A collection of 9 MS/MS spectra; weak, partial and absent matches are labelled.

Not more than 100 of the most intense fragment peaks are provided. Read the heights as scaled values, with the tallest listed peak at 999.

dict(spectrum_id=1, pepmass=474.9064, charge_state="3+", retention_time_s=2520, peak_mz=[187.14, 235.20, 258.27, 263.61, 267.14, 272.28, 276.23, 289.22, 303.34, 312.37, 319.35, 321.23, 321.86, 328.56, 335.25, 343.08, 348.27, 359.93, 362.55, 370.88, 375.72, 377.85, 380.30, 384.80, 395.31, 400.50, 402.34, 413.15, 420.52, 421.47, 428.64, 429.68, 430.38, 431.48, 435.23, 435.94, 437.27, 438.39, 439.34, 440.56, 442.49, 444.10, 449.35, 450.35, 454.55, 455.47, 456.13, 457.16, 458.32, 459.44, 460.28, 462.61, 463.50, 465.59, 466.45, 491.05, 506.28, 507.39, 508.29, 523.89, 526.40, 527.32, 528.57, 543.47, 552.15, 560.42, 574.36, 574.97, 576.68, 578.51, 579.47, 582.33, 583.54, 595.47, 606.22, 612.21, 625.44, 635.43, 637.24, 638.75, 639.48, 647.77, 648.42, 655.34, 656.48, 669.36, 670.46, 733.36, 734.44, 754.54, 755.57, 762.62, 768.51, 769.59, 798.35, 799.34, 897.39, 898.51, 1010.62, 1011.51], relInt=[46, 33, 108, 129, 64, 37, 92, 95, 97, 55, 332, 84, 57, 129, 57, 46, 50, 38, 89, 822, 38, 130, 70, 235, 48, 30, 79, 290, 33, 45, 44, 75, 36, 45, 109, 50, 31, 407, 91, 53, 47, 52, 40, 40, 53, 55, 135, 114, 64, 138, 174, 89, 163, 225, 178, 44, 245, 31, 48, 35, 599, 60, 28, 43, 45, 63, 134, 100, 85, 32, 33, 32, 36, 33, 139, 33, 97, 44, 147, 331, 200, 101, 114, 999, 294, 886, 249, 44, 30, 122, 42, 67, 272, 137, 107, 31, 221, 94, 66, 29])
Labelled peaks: [(276.23, "y2"), (413.15, "y3"), (526.40, "y4"), (655.34, "y5"), (328.56, "y5 2+"), (754.54, "y6"), (377.85, "y6 2+"), (459.44, "y7 2+"), (523.89, "y8 2+"), (506.28, "b4"), (669.36, "b5"), (335.25, "b5 2+"), (768.51, "b6"), (384.80, "b6 2+"), (897.39, "b7"), (449.35, "b7 2+"), (1010.62, "b8"), (574.36, "b9 2+"), (638.75, "b10 2+"), (258.27, "y2-H2O"), (508.29, "y4-H2O"), (319.35, "y5-H2O 2+"), (507.39, "b4 iso1"), (527.32, "y4 iso1"), (656.48, "y5 iso1"), (670.46, "b5 iso1"), (755.57, "y6 iso1"), (769.59, "b6 iso1"), (898.51, "b7 iso1"), (1011.51, "b8 iso1")]
Putative IDs:
1. YRGEYVEIHEK, probability 99%

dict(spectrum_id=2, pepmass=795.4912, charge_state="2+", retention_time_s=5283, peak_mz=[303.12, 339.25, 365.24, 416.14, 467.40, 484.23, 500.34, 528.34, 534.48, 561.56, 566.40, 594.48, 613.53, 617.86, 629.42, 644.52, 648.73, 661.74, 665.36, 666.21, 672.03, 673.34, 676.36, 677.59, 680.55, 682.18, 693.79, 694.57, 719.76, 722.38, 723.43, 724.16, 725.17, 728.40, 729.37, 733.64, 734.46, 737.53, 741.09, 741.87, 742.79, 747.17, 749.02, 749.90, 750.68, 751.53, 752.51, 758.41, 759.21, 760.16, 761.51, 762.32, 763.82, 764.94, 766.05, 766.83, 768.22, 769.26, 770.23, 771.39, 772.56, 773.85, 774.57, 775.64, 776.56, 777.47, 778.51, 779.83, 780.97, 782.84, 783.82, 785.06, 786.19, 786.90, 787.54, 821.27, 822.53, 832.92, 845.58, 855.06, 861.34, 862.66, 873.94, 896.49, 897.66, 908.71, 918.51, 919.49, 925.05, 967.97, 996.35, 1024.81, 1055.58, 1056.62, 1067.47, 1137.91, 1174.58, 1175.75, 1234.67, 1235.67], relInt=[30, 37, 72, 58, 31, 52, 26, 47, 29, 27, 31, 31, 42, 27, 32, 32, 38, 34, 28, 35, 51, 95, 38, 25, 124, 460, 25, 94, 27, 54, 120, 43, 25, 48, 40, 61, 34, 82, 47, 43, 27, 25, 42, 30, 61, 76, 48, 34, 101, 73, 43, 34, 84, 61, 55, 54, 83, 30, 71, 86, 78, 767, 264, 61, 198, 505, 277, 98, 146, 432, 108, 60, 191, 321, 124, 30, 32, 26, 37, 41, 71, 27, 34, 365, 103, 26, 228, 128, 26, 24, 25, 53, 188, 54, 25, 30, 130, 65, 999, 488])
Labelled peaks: [(500.34, "y4"), (613.53, "y5"), (896.49, "y8"), (1234.67, "y11"), (682.18, "y12 2+"), (566.40, "b5"), (694.57, "b6"), (339.25, "b3-NH3"), (676.36, "b6-H2O"), (774.57, "b7-NH3"), (786.90, "prec-H2O 2+"), (775.64, "b7-NH3 iso1"), (897.66, "y8 iso1"), (1235.67, "y11 iso1")]
Putative IDs:
1. NIKPLQPGELILVR, probability 95%

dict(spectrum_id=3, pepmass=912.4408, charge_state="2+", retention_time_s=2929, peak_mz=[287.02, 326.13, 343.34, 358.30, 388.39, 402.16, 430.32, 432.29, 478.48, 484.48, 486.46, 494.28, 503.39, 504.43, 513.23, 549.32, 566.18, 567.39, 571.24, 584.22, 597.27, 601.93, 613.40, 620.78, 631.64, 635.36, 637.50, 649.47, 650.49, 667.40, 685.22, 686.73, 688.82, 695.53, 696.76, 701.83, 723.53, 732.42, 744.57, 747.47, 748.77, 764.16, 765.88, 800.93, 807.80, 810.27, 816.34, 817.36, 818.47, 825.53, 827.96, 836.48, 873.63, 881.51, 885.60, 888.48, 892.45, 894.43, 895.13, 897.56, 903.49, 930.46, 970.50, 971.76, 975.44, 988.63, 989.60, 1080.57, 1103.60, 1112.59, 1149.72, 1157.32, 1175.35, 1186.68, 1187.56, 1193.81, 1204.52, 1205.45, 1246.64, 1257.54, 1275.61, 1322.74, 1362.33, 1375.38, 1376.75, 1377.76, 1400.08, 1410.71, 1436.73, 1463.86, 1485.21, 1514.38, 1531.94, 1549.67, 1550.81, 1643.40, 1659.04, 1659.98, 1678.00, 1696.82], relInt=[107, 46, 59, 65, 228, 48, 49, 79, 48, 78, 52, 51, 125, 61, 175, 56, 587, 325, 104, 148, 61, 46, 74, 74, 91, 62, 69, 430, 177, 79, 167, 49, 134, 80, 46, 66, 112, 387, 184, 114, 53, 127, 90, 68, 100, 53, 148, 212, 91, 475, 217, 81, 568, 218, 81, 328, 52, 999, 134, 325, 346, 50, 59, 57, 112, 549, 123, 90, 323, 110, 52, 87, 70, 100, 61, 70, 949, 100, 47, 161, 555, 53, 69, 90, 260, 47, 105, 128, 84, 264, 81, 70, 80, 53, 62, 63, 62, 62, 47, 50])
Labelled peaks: [(388.39, "y3"), (503.39, "y4"), (631.64, "y5"), (744.57, "y6"), (873.63, "y7"), (988.63, "y8"), (1103.60, "y9"), (1204.52, "y10"), (1275.61, "y11"), (1376.75, "y12"), (1463.86, "y13"), (732.42, "y13 2+"), (825.53, "y14 2+"), (549.32, "b5"), (836.48, "b8"), (1080.57, "b10"), (1436.73, "b13"), (1549.67, "b14"), (1678.00, "b15"), (613.40, "y5-H2O"), (1186.68, "y10-H2O"), (723.53, "y13-H2O 2+"), (343.34, "b3-H2O"), (430.32, "b4-H2O"), (903.49, "prec-H2O 2+"), (989.60, "y8 iso1"), (1187.56, "y10-H2O iso1"), (1205.45, "y10 iso1"), (1377.76, "y12 iso1"), (1550.81, "b14 iso1")]
Putative IDs:
1. SSWSTATDDELQDIKK, probability 99%

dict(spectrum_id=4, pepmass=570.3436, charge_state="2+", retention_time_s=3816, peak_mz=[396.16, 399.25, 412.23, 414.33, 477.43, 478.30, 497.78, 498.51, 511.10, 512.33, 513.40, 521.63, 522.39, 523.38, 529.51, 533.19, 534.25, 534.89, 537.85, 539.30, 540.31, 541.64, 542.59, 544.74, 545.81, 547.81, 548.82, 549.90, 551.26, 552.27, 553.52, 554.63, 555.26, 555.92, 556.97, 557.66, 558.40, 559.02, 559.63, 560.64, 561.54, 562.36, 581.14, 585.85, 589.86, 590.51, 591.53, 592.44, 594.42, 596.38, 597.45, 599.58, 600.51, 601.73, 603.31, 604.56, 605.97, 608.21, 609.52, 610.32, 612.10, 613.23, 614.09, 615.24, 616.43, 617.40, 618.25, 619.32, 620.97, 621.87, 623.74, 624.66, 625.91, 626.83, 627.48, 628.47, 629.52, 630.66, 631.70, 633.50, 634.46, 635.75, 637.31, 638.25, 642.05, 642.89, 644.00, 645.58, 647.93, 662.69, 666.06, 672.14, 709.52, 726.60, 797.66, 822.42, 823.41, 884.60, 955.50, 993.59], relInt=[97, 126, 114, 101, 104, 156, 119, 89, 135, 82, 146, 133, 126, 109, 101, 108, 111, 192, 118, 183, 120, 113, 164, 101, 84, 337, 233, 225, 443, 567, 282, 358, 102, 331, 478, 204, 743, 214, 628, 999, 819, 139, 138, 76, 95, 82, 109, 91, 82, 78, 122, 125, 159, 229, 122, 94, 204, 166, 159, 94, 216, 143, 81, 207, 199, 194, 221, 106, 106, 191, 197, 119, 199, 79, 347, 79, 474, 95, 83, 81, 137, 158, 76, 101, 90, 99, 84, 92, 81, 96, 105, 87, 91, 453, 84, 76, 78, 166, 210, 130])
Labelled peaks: [(627.48, "y6"), (726.60, "y7"), (797.66, "y8"), (884.60, "y9"), (955.50, "y10"), (414.33, "b5"), (823.41, "b9"), (993.59, "b11"), (513.40, "y5 or b6"), (628.47, "y6 iso1")]
Putative IDs:
1. AIASAVNPVAVK, probability 90%

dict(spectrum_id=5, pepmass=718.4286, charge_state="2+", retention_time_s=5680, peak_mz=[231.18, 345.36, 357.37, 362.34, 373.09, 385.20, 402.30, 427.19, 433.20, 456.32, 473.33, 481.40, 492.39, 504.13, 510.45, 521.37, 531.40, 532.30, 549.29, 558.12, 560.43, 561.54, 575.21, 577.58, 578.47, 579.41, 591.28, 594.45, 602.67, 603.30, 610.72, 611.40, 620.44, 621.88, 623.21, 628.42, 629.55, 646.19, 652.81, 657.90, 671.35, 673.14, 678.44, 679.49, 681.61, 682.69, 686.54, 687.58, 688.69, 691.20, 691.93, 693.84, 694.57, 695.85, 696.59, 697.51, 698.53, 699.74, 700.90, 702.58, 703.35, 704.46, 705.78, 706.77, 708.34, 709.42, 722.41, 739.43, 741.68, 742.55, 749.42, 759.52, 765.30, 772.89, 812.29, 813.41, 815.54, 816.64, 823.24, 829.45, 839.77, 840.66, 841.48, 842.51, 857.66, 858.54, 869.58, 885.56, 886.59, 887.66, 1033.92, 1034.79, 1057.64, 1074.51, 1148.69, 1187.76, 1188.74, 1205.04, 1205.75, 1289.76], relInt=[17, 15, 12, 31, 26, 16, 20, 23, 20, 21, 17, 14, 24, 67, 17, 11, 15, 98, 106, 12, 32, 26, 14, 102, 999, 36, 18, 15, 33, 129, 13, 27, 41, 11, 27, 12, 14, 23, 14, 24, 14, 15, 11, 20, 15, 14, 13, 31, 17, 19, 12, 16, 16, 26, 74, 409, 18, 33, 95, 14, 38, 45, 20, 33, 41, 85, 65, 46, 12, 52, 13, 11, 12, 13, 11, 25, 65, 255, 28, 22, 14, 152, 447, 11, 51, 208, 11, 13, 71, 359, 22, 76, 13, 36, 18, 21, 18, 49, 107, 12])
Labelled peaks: -
Putative IDs: no reliable match

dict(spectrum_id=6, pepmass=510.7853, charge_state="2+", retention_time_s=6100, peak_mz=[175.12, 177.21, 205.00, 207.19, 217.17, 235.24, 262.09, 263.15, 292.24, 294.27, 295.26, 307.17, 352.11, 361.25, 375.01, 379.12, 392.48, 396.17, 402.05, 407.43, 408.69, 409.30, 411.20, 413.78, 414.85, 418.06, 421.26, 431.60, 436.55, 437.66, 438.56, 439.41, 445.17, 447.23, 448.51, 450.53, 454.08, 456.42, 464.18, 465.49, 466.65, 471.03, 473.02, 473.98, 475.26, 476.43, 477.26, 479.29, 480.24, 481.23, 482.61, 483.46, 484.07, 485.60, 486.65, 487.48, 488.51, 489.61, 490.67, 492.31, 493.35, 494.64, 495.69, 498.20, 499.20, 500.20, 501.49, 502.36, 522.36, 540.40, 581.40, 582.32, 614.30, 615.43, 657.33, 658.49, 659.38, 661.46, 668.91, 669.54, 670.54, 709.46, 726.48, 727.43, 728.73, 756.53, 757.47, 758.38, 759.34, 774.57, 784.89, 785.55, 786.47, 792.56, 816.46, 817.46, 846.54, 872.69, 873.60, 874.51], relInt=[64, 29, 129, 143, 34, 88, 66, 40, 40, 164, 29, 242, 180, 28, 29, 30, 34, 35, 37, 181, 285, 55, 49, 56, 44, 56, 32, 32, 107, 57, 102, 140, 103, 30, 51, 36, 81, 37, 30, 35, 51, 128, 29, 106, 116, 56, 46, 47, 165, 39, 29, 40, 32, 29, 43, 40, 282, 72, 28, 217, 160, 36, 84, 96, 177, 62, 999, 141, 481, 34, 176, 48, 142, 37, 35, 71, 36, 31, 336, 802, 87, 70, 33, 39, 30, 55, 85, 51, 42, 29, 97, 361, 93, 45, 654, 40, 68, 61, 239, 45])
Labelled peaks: -
Putative IDs: none found

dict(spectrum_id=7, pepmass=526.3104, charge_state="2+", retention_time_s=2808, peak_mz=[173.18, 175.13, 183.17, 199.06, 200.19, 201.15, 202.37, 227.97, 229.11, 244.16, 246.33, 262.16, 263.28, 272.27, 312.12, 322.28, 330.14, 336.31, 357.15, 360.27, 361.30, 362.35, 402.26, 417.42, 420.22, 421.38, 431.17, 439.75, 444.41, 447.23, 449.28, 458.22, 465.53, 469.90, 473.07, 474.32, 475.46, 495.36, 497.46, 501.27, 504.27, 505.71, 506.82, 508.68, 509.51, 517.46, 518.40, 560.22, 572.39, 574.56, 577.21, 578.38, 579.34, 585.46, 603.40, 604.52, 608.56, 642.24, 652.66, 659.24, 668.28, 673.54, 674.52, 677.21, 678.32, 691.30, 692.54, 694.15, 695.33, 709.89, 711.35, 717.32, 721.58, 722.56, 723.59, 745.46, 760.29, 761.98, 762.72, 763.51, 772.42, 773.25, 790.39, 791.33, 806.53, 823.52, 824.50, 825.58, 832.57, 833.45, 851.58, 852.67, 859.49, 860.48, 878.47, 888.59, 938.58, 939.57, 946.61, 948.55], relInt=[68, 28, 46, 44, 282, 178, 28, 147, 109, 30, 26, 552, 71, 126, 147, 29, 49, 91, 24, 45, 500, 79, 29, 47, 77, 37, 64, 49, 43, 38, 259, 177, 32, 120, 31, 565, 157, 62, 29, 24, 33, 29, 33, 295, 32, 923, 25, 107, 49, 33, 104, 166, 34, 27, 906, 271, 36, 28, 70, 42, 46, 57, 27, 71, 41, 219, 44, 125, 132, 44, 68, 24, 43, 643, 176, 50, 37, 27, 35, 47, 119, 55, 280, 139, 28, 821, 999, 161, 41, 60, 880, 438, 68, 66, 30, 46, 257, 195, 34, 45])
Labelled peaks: -
Putative IDs: none found

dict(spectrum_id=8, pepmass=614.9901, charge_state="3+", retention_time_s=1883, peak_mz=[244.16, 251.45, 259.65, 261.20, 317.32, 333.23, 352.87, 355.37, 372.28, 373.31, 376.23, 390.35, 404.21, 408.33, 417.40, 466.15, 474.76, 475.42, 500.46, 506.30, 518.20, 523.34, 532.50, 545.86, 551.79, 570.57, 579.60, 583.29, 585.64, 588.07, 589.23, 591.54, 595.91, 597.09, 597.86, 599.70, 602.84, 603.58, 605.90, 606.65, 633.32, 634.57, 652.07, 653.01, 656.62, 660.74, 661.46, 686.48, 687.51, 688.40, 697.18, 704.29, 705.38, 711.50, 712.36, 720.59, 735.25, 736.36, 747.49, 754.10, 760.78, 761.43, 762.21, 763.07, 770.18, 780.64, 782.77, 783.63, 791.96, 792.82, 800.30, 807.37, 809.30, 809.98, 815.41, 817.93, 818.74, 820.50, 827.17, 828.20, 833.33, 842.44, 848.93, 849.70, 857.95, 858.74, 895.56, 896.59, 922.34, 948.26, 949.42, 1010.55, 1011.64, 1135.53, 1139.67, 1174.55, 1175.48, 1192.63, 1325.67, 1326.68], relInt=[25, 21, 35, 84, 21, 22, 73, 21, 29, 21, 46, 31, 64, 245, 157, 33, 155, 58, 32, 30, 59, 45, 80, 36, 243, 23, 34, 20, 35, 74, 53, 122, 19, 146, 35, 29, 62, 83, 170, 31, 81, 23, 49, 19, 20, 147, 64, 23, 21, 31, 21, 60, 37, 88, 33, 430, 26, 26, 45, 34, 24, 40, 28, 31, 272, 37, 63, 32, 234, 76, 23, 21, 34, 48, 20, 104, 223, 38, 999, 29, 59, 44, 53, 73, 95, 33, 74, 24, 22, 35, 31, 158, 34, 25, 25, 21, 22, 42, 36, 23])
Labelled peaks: -
Putative IDs: unassigned

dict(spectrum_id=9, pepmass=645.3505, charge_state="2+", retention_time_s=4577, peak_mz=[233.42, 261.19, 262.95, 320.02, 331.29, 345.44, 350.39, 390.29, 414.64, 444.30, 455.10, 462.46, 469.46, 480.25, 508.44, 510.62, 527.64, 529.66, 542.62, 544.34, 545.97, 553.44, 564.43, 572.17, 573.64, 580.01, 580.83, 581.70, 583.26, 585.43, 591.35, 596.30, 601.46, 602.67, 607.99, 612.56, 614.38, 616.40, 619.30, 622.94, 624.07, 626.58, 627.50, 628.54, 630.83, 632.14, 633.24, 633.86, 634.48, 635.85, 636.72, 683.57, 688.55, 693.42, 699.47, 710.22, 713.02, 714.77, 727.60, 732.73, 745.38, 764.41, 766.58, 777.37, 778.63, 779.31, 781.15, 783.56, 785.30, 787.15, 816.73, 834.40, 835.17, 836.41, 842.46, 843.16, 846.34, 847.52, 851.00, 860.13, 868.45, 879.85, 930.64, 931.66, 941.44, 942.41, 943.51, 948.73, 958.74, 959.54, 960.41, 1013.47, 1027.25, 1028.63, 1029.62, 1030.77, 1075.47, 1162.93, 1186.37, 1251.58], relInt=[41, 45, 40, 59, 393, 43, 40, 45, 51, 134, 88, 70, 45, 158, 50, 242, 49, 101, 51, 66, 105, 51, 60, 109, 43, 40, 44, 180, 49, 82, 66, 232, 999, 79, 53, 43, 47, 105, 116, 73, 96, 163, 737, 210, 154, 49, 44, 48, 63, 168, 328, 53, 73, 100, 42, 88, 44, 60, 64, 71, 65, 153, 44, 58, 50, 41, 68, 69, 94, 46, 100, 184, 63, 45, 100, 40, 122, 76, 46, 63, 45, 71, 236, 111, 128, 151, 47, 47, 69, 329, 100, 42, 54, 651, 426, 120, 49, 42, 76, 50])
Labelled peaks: [(331.29, "y3"), (444.30, "y4"), (930.64, "y8"), (1029.62, "y9"), (572.17, "y10 2+"), (261.19, "b2"), (846.34, "b7"), (959.54, "b8"), (941.44, "b8-H2O"), (942.41, "b8-NH3"), (636.72, "prec-H2O 2+"), (847.52, "b7 iso1"), (931.66, "y8 iso1"), (943.51, "b8-NH3 iso1"), (960.41, "b8 iso1"), (1030.77, "y9 iso1")]
Putative IDs:
1. FIVDGQWLPSK, probability 80%

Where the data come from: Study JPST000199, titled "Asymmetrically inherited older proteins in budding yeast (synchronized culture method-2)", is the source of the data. The sample is from Saccharomyces cerevisiae. The study seeks yeast proteins whose older copies are preferentially retained by mother cells at division, which may contribute to replicative aging. Virgin G1 cells were grown through one synchronized cycle while newly synthesized proteins were labelled with stable-isotope amino acids; mother and daughter cells were then separated and their proteomes analysed in three datasets, each fractionated. The digest was prepared with trypsin. Source instrument: LTQ Orbitrap. Fragment m/z values are accurate only to about 0.5.